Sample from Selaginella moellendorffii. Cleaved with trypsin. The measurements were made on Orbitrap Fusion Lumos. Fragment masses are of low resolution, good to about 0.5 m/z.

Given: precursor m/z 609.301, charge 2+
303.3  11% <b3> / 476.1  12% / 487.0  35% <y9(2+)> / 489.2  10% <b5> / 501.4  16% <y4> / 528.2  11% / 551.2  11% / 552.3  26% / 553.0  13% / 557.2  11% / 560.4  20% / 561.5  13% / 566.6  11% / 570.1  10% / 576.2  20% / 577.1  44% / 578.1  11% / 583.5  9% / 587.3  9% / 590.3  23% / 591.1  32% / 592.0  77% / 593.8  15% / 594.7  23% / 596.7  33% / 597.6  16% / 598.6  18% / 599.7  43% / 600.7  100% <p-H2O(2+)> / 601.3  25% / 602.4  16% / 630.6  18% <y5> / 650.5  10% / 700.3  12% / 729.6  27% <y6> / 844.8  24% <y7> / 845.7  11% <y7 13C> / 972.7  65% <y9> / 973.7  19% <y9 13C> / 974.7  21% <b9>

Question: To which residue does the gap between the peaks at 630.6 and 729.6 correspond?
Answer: The two peaks differ by 99.0; this matches valine (V), residue mass 99.1.

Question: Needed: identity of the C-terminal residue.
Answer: Lysine, K.

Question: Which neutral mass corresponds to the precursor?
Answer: (m/z − 1.00728) × 2 = 1216.587 Da.

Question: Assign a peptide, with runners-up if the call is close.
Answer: NMGADVETRPK (99%)

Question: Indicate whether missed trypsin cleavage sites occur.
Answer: No.

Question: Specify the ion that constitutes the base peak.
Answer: The m/z 600.7 peak is p-H2O(2+), meaning the whole peptide after loss of water.

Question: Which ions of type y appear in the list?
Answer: y4, y5, y6, y7 and y9.